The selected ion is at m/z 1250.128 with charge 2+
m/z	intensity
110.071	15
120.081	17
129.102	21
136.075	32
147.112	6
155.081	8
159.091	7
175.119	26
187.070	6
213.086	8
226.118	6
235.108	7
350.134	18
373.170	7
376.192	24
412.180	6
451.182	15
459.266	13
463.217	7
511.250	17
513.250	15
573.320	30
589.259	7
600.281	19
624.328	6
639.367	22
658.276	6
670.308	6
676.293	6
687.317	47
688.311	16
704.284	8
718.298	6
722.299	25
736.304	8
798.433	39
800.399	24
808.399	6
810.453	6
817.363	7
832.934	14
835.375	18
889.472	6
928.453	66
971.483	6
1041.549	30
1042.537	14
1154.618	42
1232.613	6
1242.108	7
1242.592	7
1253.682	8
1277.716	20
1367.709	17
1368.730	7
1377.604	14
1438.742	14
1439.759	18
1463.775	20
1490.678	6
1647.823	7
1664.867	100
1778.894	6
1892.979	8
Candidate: VGDTSFDLPEANVLIQISSHGGSR
Confidence: 99%
Not ruled out: nothing close
Modified residues: none | Calculated mass: 2498.2401 Da | Source protein: General transcription and DNA repair factor IIH helicase/translocase subunit XPB (ERCC3, P19447) | Location: 610-633 | Taxon: Homo sapiens | Stretches of unproven order: V1-T4, S5-F6, P9-N12, G21-S23
Peak identities: imm(H) 110.071, imm(F) 120.081, a2+ 129.102, y1+ 175.119, SF internal 235.108, SFD internal 350.134, b4+ 373.170, y4+ 376.192, PEAN internal 412.180, DTSF internal 451.182, SFDL internal 463.217, PEANV internal 511.250, y5+ 513.250, b6-H2O+ 589.259, y6+ 600.281, PEANVL internal 624.328, y7+ 687.317, b7-H2O+ 704.284, b7+ 722.299, y8+ 800.399, b8-H2O+ 817.363, y16++ 832.934, b8+ 835.375, y17++ 889.472, y9+ 928.453, y10+ 1041.549, y11+ 1154.618, y12+ 1253.682, y16-NH3+ 1647.823, y16+ 1664.867, y18+ 1892.979

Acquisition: organism=Homo sapiens. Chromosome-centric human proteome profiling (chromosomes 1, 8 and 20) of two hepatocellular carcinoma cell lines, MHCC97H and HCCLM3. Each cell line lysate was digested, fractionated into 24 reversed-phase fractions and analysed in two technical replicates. Experimental condition: run type: fraction series; strain: MHCC97H; material: cells; health: hepatocellular carcinoma; method: Q Exactive, data-dependent LC-MS/MS. MS/MS fragmentation: HCD.